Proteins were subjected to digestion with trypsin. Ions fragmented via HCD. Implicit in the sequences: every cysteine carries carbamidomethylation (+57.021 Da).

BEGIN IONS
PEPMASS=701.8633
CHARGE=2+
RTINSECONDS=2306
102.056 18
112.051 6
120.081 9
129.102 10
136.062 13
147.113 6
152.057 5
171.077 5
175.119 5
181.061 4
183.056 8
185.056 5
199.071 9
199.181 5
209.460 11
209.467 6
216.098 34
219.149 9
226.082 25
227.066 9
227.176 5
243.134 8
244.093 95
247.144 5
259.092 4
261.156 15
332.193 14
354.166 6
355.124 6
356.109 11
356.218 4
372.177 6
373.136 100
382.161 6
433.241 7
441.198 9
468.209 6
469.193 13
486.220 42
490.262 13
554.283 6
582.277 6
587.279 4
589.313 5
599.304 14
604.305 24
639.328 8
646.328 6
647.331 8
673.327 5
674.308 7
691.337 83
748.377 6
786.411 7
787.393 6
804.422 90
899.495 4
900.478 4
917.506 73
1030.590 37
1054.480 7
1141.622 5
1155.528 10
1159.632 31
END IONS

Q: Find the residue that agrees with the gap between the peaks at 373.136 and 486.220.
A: Taking the difference yields 113.084, in agreement with leucine or isoleucine (L/I), residue mass 113.084.

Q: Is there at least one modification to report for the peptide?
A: Modifications to report: none.

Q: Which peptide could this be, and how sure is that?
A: NEELLLSNGTANK (prob. 0.99)

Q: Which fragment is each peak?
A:
102.06 → immonium E
129.10 → y_1-H2O
147.11 → y_1
199.18 → internal LL-CO
216.10 → a_2
226.08 → b_2-H2O
227.07 → b_2-NH3
227.18 → internal LL
243.13 → internal EL
244.09 → b_2
259.09 → internal EE
261.16 → y_2
332.19 → y_3
354.17 → internal EEL-H2O
355.12 → b_3-H2O
356.11 → b_3-NH3
356.22 → internal ELL
372.18 → internal EEL
373.14 → b_3
433.24 → y_4
468.21 → b_4-H2O
469.19 → b_4-NH3
486.22 → b_4
490.26 → y_5
582.28 → b_5-NH3
587.28 → y_6-NH3
599.30 → b_5
604.31 → y_6
673.33 → y_7-H2O
674.31 → y_7-NH3
691.34 → y_7
786.41 → y_8-H2O
787.39 → y_8-NH3
804.42 → y_8
899.50 → y_9-H2O
900.48 → y_9-NH3
917.51 → y_9
1030.59 → y_10
1141.62 → y_11-H2O
1159.63 → y_11